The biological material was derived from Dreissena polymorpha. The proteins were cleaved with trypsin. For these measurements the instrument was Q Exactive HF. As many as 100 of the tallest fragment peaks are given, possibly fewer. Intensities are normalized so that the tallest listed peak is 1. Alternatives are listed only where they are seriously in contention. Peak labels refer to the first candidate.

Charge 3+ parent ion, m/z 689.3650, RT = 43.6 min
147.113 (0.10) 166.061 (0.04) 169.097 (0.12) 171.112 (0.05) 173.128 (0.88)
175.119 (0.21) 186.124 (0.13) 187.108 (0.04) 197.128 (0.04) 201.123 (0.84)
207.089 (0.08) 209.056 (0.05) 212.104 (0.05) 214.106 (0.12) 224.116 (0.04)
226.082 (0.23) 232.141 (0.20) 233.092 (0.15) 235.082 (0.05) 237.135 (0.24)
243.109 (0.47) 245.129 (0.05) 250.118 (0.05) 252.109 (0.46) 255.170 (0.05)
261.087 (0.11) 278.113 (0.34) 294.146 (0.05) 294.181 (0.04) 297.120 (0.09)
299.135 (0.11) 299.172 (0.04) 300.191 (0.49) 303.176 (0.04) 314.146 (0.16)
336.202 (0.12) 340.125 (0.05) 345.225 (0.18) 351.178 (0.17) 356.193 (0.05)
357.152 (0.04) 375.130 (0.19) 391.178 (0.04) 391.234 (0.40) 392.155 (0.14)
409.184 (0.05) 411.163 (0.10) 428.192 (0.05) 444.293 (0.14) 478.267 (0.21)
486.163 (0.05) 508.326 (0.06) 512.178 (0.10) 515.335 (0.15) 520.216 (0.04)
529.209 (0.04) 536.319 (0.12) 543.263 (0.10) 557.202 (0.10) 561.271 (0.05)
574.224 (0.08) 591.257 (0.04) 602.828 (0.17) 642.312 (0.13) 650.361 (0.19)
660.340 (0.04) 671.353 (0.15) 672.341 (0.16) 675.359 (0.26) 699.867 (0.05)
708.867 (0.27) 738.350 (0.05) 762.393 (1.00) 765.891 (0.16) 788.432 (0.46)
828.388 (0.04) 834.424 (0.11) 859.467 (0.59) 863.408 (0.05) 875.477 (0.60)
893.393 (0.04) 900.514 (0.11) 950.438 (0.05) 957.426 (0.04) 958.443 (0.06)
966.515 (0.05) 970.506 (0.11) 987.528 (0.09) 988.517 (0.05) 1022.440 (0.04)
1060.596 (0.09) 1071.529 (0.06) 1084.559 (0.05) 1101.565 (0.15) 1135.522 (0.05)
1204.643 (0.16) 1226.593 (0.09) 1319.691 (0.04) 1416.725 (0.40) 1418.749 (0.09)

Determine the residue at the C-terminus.
R, that is, arginine.

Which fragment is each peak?
175.119 is y1 +R | 232.141 is y2 +G | 345.225 is y3 +I | 444.293 is y4 +V | 515.335 is y5 +A | 675.359 is y6 +C[Carbamidomethyl] | 762.393 is y7 +S | 875.477 is y8 +L | 1060.596 is y9 +K[Carbamidomethyl] | 1204.643 is y11 +GS | 602.828 is y11(2+) | 660.340 is y12(2+) +D | 1416.725 is y13 +P | 708.867 is y13(2+) | 765.891 is y14(2+) +N | 834.424 is y15(2+) +H | 201.123 is b2 +SI | 300.191 is b3 +V | 536.319 is b5 +VH | 650.361 is b6 +N | 699.867 is y13-H2O(2+) | 173.128 is a2 | 508.326 is a5 | 171.112 is int AV | 212.104 is int NP | 224.116 is int HN-CO | 237.135 is int VH | 252.109 is int HN | 336.202 is int VVH | 351.178 is int VHN

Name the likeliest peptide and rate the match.
SIVVHNPDGSK[Carbamidomethyl]LSC[Carbamidomethyl]AVIGR
Match probability: 90%

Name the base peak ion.
m/z 762.393 is identified as y7, representing the last 7 residues (SCAVIGR), charge 1+.

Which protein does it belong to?
Superoxide dismutase copper/zinc binding domain-containing protein (DPMN_117744, A0A9D4JL19), residues 223 to 241.